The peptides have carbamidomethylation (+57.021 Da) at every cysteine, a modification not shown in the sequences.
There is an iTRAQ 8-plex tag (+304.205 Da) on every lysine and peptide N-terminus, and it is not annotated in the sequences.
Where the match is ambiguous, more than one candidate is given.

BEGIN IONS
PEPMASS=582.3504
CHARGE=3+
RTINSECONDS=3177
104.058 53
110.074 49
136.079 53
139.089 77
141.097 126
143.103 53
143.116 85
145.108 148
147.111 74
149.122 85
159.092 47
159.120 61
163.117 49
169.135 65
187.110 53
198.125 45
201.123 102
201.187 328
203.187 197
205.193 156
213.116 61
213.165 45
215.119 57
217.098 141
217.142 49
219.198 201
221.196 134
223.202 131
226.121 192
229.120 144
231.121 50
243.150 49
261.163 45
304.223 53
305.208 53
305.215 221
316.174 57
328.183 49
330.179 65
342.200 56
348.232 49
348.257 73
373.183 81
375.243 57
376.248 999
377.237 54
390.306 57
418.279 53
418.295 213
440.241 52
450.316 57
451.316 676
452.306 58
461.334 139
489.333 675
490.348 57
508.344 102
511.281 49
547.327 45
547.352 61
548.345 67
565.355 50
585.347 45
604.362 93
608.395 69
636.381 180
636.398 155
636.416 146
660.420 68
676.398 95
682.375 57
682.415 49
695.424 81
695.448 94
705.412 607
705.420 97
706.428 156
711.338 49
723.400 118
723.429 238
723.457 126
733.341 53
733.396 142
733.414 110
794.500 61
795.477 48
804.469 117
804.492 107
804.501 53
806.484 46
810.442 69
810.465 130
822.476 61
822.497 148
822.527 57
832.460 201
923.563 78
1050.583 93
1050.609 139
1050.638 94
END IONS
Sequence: AIFSVLDLMK (confidence 0.99)
Bond coverage: 8 of 9
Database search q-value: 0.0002
Taxon: Felis catus
Labelled peaks: 328.183 = VLD internal | 342.200 = LDL internal | 348.257 = a1+ | 376.248 = b1+ | 451.316 = y1+ | 461.334 = a2+ | 489.333 = b2+ | 636.398 = b3+ | 676.398 = y9-H2O++ | 705.420 = b4-H2O+ | 723.429 = b4+ | 794.500 = a5+ | 804.492 = b5-H2O+ | 810.465 = y4+ | 822.497 = b5+ | 1050.609 = b7+

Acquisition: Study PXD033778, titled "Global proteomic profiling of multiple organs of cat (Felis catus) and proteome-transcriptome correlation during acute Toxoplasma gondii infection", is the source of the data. This sample is of Felis catus origin. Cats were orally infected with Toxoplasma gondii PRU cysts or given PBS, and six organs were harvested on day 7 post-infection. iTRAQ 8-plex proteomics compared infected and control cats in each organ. Sample details: time: 7 days post-infection. The digest was prepared with trypsin. Source instrument: TripleTOF 5600.